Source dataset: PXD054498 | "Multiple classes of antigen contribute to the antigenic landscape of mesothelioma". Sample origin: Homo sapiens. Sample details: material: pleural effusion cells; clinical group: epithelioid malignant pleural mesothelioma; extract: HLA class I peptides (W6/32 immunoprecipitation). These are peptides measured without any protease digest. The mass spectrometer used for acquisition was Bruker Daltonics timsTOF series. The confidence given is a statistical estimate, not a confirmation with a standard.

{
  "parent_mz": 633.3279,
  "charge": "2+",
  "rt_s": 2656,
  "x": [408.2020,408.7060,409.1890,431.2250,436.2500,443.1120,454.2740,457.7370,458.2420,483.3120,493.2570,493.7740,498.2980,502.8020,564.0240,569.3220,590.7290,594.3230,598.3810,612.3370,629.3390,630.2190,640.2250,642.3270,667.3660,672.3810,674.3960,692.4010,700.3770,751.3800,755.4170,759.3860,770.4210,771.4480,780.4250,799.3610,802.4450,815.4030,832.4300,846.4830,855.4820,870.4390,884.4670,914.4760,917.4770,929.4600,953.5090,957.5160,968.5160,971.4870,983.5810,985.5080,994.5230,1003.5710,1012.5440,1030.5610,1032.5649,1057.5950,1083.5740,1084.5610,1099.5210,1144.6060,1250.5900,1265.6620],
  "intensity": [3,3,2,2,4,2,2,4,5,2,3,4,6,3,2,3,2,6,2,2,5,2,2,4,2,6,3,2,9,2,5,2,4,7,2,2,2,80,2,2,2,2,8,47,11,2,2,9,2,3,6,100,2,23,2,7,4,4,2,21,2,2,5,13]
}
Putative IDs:
#1 RLLDMADVAVY	very strong, 99%
Mods: none
Elemental formula: C56H92N14O17S
Bonds covered: 7 of 10
Protein: Long-chain fatty acid transport protein 4 (SLC27A4, Q6P1M0)
Precursor neutral mass: 1264.641 Da
Order taken from the database: R1-D4
Annotation: 498.2980: b4, 629.3390: b5, 700.3770: b6, 815.4030: b7, 408.2020: b7++, 914.4760: b8, 457.7370: b8++, 985.5080: b9, 493.2570: b9++, 1084.5610: b10, 672.3810: a6, 957.5160: a9, 1265.6620: prec